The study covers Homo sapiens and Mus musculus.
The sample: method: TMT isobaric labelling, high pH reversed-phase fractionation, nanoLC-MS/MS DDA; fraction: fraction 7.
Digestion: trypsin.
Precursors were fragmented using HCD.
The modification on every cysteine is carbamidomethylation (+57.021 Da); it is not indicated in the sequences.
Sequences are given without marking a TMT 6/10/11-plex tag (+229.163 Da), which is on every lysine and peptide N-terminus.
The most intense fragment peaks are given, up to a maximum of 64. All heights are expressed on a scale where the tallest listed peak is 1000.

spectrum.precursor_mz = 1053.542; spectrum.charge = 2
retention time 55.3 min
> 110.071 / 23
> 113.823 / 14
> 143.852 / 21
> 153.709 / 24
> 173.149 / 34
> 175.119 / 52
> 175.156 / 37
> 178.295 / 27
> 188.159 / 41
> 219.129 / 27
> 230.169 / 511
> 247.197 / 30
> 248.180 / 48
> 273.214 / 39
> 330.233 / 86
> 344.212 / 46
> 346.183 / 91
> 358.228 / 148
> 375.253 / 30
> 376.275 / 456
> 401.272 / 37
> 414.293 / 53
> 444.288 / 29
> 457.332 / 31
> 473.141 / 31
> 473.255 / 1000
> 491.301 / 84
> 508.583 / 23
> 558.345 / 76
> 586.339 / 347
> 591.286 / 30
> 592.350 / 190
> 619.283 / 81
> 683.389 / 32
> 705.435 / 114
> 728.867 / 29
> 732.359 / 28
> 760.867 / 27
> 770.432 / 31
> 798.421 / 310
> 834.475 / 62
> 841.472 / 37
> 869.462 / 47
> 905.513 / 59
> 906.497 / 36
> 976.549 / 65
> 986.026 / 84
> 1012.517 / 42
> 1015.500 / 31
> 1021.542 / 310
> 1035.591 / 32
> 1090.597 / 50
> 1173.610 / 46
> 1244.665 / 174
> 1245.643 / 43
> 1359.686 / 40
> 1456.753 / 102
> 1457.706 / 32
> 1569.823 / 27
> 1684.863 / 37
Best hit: QDLPN[Deamidated]AM[Oxidation]NAAEITDK
Chance of being right: 0.99
Modified residues: deamidation on N5 and oxidation on M7
Share of listed intensity explained: 76%
Precursor neutral mass: 2105.069 Da
Order not shown by the fragments: none
Interpreted peaks:
> 110.071 / 23 = ?
> 113.823 / 14 = ?
> 143.852 / 21 = ?
> 153.709 / 24 = ?
> 173.149 / 34 = ?
> 175.119 / 52 = ?
> 175.156 / 37 = ?
> 178.295 / 27 = ?
> 188.159 / 41 = ?
> 219.129 / 27 = ?
> 230.169 / 511 = whole tag
> 247.197 / 30 = ?
> 248.180 / 48 = ?
> 273.214 / 39 = ?
> 330.233 / 86 = a1
> 344.212 / 46 = ?
> 346.183 / 91 = ?
> 358.228 / 148 = b1
> 375.253 / 30 = ?
> 376.275 / 456 = y1
> 401.272 / 37 = ?
> 414.293 / 53 = ?
> 444.288 / 29 = ?
> 457.332 / 31 = ?
> 473.141 / 31 = ?
> 473.255 / 1000 = b2
> 491.301 / 84 = y2
> 508.583 / 23 = ?
> 558.345 / 76 = a3
> 586.339 / 347 = b3
> 591.286 / 30 = ?
> 592.350 / 190 = y3
> 619.283 / 81 = ?
> 683.389 / 32 = b4
> 705.435 / 114 = y4
> 728.867 / 29 = ?
> 732.359 / 28 = ?
> 760.867 / 27 = ?
> 770.432 / 31 = ?
> 798.421 / 310 = b5
> 834.475 / 62 = y5
> 841.472 / 37 = ?
> 869.462 / 47 = b6
> 905.513 / 59 = y6
> 906.497 / 36 = ?
> 976.549 / 65 = y7
> 986.026 / 84 = ?
> 1012.517 / 42 = ?
> 1015.500 / 31 = ?
> 1021.542 / 310 = precursor-CH4SO^2
> 1035.591 / 32 = ?
> 1090.597 / 50 = y8
> 1173.610 / 46 = ?
> 1244.665 / 174 = y10-CH4SO
> 1245.643 / 43 = ?
> 1359.686 / 40 = y11-CH4SO
> 1456.753 / 102 = y12-CH4SO
> 1457.706 / 32 = ?
> 1569.823 / 27 = y13-CH4SO
> 1684.863 / 37 = y14-CH4SO